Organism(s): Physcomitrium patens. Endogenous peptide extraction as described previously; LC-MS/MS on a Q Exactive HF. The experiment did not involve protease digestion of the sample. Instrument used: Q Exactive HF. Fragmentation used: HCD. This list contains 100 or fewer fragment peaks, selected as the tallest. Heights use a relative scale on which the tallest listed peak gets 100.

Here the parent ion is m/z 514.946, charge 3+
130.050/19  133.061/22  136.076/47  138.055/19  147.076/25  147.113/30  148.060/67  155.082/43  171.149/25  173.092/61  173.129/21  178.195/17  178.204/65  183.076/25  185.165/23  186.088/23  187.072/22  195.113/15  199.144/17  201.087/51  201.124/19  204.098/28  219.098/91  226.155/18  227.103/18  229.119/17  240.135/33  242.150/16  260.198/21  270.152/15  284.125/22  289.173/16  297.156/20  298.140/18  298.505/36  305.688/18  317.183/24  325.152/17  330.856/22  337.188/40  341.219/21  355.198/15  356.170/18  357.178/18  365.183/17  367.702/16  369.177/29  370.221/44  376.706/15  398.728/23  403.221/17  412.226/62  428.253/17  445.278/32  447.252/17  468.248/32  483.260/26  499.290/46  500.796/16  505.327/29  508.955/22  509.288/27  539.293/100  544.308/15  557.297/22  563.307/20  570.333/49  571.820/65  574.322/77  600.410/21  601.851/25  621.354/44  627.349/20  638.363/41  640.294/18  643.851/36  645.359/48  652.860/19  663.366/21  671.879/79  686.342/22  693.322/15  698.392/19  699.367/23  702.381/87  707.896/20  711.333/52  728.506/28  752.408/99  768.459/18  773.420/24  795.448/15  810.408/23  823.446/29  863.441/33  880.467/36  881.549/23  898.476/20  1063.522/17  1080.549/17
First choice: EATVRVNAGAEKLQG
Probability correct: 99%
Modified residues: none | Monoisotopic mass: 1541.8162 Da | Cleavages seen: 10 of 14 | Observed mass: 1541.816 Da
Peaks accounted for:
173.092 → a2
173.129 → int TV-CO
183.076 → b2-H2O
186.088 → y2-H2O
187.072 → y2-NH3
201.087 → b2
201.124 → int TV
204.098 → y2
242.150 → int LQ
270.152 → b5-H2O²⁺
284.125 → b3-H2O
317.183 → y3
370.221 → int RVN
376.706 → b7-H2O²⁺
412.226 → b8-H2O²⁺
428.253 → y4-NH3
445.278 → y4
499.290 → int EKLQ
539.293 → b5-H2O
563.307 → y11-NH3²⁺
571.820 → y11²⁺
574.322 → y5
621.354 → y12²⁺
627.349 → y6-H2O
638.363 → b6-H2O
645.359 → y6
663.366 → y13-NH3²⁺
671.879 → y13²⁺
698.392 → y14-H2O²⁺
702.381 → y7
752.408 → b7-H2O
773.420 → y8
823.446 → b8-H2O
880.467 → b9-H2O
898.476 → b9
1080.549 → b11-H2O